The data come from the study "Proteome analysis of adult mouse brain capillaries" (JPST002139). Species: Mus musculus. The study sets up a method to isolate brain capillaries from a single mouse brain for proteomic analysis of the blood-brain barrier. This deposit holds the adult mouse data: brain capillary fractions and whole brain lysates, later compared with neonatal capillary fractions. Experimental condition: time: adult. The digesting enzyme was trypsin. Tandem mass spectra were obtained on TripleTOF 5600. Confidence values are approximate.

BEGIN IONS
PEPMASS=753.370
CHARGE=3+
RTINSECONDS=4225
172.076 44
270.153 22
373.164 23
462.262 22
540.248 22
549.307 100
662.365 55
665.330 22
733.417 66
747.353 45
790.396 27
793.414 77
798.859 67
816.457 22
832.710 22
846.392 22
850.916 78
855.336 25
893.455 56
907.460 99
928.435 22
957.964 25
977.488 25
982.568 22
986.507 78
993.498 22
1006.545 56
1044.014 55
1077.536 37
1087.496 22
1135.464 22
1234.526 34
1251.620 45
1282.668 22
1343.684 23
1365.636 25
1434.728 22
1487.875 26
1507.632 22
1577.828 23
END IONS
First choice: NGDGTIDFREFIC[Carbamidomethyl]ALSVTSR
Confidence: confident, 99%
Lower-ranked matches: none in contention
Modified residues: carbamidomethylation on C13
Molecular formula: C96H152N28O33S
Calculated monoisotopic mass: 2257.0797 Da
Share of listed intensity explained: 63%
Neutral mass: 2257.088 Da
Order taken from the database: N1-G2, G4-T5, F8-R9, E10-F11, V17-R20
Interpreted peaks: 462.262 y4, 549.307 y5, 733.417 y7, 893.455 y8, 1006.545 y9, 1282.668 y11, 793.414 y13++, 850.916 y14++, 907.460 y15++, 986.507 y17++, 1044.014 y18++, 1365.636 b12, 798.859 b14++, 977.488 y17-H2O++, 540.248 b6-H2O, 1087.496 b10-H2O, 1234.526 b11-H2O, 846.392 b15-H2O++, 747.353 parent-H2O+++